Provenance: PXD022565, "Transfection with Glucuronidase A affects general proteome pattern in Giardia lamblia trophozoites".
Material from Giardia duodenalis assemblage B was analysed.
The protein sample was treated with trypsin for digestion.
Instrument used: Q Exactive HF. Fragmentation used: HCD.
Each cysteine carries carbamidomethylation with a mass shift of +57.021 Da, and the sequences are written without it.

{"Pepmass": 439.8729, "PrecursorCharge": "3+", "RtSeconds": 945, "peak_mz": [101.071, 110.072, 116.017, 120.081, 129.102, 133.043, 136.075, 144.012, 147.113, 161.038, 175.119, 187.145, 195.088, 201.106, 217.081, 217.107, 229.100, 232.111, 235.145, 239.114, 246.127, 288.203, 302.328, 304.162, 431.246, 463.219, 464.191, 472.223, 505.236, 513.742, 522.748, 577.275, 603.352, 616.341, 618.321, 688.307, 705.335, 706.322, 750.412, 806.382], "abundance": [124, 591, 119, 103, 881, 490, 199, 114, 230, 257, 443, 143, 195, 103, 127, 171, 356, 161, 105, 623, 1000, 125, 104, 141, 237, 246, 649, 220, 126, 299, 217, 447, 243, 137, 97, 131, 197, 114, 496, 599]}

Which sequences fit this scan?
1) CITHTQICER (99%)

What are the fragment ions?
{"Q immonium": 101.071, "H immonium": 110.072, "a1+": 133.043, "y1+": 175.119, "int. TH": 239.114, "a2+": 246.127, "y2+": 304.162, "y7-H2O++": 463.219, "y3+": 464.191, "y7++": 472.223, "y8-H2O++": 513.742, "y8++": 522.748, "y4+": 577.275, "y5-NH3+": 688.307, "y5+": 705.335, "y6+": 806.382}

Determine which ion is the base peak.
Assignment for m/z 246.127: a2+, i.e. the first 2 residues (CI), charge 1+, minus CO.